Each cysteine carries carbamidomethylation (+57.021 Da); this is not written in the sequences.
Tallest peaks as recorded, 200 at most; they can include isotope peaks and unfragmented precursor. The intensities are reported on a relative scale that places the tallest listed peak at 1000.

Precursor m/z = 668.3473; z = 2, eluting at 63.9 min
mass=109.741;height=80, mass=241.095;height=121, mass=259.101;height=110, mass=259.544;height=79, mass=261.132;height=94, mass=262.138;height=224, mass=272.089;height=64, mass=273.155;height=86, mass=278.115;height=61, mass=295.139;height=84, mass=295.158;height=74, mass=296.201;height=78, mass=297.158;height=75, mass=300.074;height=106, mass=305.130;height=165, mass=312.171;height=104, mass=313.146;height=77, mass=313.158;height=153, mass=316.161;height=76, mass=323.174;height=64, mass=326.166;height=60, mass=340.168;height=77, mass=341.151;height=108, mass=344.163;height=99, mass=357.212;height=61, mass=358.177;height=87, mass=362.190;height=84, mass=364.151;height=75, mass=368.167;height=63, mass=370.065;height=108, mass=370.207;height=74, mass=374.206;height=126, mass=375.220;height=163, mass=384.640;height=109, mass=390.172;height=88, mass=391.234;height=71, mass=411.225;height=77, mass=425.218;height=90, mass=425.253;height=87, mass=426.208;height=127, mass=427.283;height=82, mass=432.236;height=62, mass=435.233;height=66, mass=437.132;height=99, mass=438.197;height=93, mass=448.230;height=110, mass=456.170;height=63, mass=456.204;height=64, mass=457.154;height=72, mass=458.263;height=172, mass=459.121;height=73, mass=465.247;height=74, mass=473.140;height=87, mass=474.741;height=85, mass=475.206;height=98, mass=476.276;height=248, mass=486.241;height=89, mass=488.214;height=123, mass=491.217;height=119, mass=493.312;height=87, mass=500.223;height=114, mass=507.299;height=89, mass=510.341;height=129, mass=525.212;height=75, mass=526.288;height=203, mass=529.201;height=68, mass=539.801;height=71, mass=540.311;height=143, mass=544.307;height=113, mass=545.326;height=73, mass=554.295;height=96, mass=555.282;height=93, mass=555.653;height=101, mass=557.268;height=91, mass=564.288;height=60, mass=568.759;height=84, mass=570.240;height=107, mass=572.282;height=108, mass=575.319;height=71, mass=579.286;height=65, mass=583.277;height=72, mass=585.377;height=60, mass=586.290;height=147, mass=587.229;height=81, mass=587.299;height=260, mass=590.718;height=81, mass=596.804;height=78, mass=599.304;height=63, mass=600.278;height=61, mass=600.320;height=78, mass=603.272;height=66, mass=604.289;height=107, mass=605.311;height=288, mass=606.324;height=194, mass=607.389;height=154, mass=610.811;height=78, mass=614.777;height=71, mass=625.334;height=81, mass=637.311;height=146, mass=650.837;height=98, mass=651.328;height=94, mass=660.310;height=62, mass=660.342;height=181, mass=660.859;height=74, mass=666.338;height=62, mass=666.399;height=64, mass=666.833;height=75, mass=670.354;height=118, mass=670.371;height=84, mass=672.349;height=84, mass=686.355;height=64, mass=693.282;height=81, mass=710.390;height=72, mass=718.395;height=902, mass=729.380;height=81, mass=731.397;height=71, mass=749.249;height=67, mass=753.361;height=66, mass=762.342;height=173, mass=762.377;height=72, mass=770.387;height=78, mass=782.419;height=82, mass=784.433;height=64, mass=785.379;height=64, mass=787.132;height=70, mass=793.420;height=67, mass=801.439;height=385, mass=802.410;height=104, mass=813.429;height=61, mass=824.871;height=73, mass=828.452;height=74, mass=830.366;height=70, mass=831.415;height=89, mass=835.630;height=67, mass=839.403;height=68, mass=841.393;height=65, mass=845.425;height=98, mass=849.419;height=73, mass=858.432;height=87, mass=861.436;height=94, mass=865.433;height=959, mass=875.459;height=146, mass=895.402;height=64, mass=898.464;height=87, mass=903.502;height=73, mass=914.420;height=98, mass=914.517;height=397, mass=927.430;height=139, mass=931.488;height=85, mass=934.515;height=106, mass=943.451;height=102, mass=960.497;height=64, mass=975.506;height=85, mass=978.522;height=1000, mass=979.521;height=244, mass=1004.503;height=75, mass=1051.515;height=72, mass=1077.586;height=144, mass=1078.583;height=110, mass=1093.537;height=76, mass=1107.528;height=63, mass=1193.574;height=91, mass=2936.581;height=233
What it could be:
1. GNSVIM[Oxidation]IETLDK (0.99)
PTMs: oxidation on M6
Formula: C56H98N14O21S
Calculated mass: 1334.6752 Da
Mass error: +3.7 ppm
Share of listed intensity explained: 34%
Backbone bonds with an ion: 8 of 11
From protein: Small nuclear ribonucleoprotein G (smg1, O74966)
Residues: 64-75
Measured neutral mass: 1334.680 Da
Order taken from the database: G1-S3, D11-K12
Ion assignments: 978.522 y8; 865.433 y7; 718.395 y6; 914.517 y8-CH4SO; 801.439 y7-CH4SO; 605.311 y5; 587.299 y5-H2O; 476.276 y4; 979.521 y8 M+1; 262.138 y2; 458.263 y4-H2O; 375.220 y3; 1077.586 y9; 241.095 b3-H2O; 491.217 int M[Oxidation]IET; 259.101 b3; 1078.583 y9 M+1; 341.151 b4-NH3; 943.451 b9-H2O; 554.295 b6-CH4SO; 358.177 b4; 340.168 b4-H2O; 960.497 y8-H2O; 357.212 y3-H2O; 600.278 b6-H2O

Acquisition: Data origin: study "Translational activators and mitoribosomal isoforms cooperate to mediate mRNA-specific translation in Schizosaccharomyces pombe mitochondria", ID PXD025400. Source species: Schizosaccharomyces pombe 927. Experimental condition: material: mitochondria; extract: anti-cMyc immunoprecipitate. The protease here was trypsin. Instrument of acquisition: timsTOF Pro.